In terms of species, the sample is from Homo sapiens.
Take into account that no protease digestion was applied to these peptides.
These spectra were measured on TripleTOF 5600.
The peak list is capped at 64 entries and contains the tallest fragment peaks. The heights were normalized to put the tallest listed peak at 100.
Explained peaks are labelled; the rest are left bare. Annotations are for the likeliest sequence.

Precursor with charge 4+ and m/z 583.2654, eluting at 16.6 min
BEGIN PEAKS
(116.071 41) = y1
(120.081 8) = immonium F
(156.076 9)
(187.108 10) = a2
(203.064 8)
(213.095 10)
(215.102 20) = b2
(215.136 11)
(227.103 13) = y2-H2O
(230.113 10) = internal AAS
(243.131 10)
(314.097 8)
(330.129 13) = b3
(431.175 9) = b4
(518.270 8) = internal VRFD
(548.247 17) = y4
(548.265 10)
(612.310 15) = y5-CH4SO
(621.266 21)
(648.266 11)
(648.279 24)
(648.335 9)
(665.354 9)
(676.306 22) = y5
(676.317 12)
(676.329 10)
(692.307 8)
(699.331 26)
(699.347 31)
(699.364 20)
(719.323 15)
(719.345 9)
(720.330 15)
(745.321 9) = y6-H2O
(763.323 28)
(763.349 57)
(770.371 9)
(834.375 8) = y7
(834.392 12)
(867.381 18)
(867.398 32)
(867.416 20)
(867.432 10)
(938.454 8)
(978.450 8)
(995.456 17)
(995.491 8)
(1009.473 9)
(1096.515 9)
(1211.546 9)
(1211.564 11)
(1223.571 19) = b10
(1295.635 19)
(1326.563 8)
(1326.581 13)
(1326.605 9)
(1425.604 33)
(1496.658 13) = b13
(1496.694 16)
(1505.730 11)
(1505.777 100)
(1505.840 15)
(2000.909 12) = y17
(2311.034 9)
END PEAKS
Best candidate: VDDTQFVRFDSDAASQRM[+15.9949]EP
Match confidence: 99%
Error: +1.9 ppm; Cleavages seen: 8 of 19; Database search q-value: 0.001; Source protein: HLA class I histocompatibility antigen, A alpha chain (HLA-A, P04439); Position in protein: 52-71; Organism: Homo sapiens; Observed mass: 2329.032 Da; Order not fixed by the main ion series: V1-D2, Q5-D10, S11-A13, A14-S15, R17-E19